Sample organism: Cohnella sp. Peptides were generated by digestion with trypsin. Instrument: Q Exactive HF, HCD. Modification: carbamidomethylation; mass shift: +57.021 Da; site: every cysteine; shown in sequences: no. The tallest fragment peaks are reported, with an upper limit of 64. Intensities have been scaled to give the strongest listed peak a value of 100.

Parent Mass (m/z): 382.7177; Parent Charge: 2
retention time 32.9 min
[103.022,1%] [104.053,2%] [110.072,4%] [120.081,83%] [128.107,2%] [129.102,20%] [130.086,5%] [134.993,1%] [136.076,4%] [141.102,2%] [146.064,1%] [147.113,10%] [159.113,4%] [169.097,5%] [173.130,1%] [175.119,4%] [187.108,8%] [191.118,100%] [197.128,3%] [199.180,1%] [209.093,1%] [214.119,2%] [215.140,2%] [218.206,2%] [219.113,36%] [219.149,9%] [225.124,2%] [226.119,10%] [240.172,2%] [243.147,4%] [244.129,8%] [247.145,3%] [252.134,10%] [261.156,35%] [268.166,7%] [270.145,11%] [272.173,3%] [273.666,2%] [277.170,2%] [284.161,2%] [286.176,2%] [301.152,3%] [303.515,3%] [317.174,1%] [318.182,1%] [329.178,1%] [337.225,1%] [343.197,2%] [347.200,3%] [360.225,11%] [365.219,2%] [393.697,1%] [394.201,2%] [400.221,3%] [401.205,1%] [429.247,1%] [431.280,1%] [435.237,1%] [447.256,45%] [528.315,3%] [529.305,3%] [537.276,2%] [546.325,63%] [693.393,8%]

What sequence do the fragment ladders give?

The precursor sits at m/z 382.7177 with charge 2+, so the neutral mass is 763.421 Da.

From a start of water plus a proton (19.018), the y ions read from the C-terminal end:
y1 147.113: +128.095 = K
y2 261.156: +114.043 = N
y3 360.225: +99.069 = V
y4 447.256: +87.031 = S
y5 546.325: +99.069 = V
y6 693.393: +147.068 = F
From the final y ion to the full peptide (MH+): 71.04 = A

The b ladder begins at 1.007 (a proton) and is read from the N-terminus:
b2 219.113: +218.106 = a gap, perhaps A + F
b3 318.182: +99.069 = V

AFVSVNK matches; calculated mass 763.423 Da.

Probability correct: 0.99
Fragment annotation:
Imm-F: 120.081
y1-H2O: 129.102
y1-NH3: 130.086
y1: 147.113
int VS-CO: 159.113
int VS-H2O: 169.097
int VS: 187.108
a2: 191.118
int VN: 214.119
b2: 219.113
int FV-CO: 219.149
y2-H2O: 243.147
y2-NH3: 244.129
int FV: 247.145
y2: 261.156
int VSV-H2O: 268.166
y5^2: 273.666
int VSV: 286.176
int SVN: 301.152
b3: 318.182
y3-NH3: 343.197
y6^2: 347.200
y3: 360.225
int VSVN: 400.221
y4-H2O: 429.247
y4: 447.256
y5-H2O: 528.315
y5: 546.325
y6: 693.393